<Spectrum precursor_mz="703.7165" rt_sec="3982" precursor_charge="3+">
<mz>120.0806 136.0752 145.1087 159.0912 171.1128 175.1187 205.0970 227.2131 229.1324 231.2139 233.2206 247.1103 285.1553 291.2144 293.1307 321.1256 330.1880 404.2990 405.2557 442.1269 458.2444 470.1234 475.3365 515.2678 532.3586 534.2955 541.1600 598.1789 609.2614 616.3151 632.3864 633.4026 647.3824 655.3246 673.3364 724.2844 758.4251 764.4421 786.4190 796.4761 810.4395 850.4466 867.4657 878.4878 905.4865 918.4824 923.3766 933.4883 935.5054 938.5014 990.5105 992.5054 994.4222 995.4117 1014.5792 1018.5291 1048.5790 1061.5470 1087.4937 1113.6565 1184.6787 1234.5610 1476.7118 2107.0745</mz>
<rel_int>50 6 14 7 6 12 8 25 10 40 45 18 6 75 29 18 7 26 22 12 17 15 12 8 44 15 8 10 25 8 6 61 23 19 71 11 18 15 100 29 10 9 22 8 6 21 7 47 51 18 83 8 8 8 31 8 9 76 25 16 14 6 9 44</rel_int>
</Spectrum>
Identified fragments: y1 at 291.2144 | y2 at 404.2990 | y3 at 475.3365 | y4 at 532.3586 | y5 at 633.4026 | y6 at 764.4421 | y7 at 878.4878 | y8 at 935.5054 | b2 at 330.1880 | b3 at 458.2444 | b4 at 515.2678 | b5 at 616.3151 | b6 at 673.3364 | b7 at 786.4190 | b8 at 933.4883 | b9 at 990.5105 | b10 at 1061.5470 | y8-NH3 at 918.4824 | b6-H2O at 655.3246 | a7 at 758.4251 | internal GL at 171.1128 | internal FG at 205.0970 | internal LGN at 285.1553 | Imm-F at 120.0806 | tag ion at 145.1087
Likeliest peptide: [iTRAQ4plex]-GQQGTGLFGALGNMTGAIK[iTRAQ4plex]
Match probability: 0.99
Error: -0.7 ppm | Share of listed intensity explained: 57% | Cleavages seen: 17 of 18 | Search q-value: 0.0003 | Residues whose order the peaks leave open: G1-Q2

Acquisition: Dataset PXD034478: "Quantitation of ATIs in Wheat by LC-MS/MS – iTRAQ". The study's record names Triticum aestivum and Triticum turgidum subsp. durum. Sample details: material: wholemeal flour (grain); extract: total extractable protein (50% 1-propanol, Tris-HCl, DTT), tryptic peptides; itraq mix: control cultivar (114, 116) and ATI-silenced line (115, 117). enzyme=trypsin. Recorded on Q Exactive HF.